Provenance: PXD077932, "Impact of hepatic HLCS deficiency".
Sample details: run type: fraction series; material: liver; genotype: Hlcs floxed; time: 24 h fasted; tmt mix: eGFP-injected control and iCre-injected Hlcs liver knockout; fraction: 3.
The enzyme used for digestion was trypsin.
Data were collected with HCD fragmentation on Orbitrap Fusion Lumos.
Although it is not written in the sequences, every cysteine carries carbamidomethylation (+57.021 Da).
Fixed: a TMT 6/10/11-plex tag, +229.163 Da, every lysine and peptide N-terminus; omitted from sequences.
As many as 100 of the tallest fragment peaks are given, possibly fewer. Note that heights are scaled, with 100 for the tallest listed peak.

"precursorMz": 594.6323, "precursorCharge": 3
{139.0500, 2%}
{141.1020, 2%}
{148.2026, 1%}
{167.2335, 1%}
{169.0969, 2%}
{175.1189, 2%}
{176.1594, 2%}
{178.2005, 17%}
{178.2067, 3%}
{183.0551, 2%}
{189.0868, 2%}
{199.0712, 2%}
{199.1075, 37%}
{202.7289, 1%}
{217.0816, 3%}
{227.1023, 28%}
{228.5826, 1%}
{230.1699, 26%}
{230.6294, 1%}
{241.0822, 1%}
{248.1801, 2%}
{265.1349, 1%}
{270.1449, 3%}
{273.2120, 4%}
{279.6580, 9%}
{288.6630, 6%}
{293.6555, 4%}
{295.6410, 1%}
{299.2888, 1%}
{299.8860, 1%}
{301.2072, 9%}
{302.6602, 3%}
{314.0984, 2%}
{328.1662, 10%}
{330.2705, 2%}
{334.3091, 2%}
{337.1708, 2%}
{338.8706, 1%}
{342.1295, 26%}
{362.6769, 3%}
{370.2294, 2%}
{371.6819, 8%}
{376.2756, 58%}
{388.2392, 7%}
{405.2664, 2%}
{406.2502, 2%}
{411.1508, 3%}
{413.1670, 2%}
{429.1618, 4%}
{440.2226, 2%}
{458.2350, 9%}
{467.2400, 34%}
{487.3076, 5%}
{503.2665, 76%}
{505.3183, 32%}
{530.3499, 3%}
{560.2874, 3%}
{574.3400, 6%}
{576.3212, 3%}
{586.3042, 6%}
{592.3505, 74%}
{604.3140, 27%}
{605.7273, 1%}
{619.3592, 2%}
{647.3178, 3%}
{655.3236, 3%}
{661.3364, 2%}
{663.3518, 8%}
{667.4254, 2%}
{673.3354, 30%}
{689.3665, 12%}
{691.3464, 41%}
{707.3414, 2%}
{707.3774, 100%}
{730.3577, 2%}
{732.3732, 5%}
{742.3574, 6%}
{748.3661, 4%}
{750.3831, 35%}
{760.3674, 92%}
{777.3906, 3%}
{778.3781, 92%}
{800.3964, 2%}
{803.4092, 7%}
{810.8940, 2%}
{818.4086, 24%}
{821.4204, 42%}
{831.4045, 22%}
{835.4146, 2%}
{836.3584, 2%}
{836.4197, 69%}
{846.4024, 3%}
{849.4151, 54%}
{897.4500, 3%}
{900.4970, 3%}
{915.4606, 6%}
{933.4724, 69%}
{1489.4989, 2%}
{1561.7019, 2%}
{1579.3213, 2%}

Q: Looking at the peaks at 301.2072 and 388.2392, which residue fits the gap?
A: Between the peaks lies a gap of 87.0320, matching serine (S), for which the residue mass is 87.0320.

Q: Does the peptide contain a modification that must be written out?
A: No, none.

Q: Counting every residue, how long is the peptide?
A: It has 13 residues.

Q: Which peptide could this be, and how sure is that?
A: ASDTSSAPEDSEK
Estimated probability: 0.99
Alternatives: n/a

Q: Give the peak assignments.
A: y4 = 707.3774; b6-H2O = 760.3674; b6 = 778.3781; b3 = 503.2665; y3 = 592.3505; y6 = 933.4724; y5 = 836.4197; y1 = 376.2756; b7 = 849.4151; a7 = 821.4204; b5 = 691.3464; PE-CO internal = 199.1075; a6 = 750.3831; y6^2+ = 467.2400; y2 = 505.3183; b5-H2O = 673.3354; PE internal = 227.1023; b4 = 604.3140; tag ion = 230.1699; PED internal = 342.1295; y5-H2O = 818.4086; b7-H2O = 831.4045; y4-H2O = 689.3665; b1 = 301.2072; y6-H2O^2+ = 458.2350; a5 = 663.3518; b2 = 388.2392; y6-H2O = 915.4606; y3-H2O = 574.3400; b4-H2O = 586.3042; y2-H2O = 487.3076; PEDS internal = 429.1618; a1 = 273.2120; a4 = 576.3212; DT internal = 217.0816; AP-CO internal = 141.1020; AP internal = 169.0969; APED internal = 413.1670; b2-H2O = 370.2294; TS internal = 189.0868; DT-H2O internal = 199.0712

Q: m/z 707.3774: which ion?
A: You are looking at y4 at m/z 707.3774, which corresponds to the last 4 residues (DSEK), charge 1+.

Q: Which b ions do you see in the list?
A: b1, b2, b3, b4, b5, b6 and b7.

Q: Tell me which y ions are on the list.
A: y1, y2, y3, y4, y5 and y6.

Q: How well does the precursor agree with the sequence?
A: Error +1.0 ppm vs. calculated m/z 594.6317.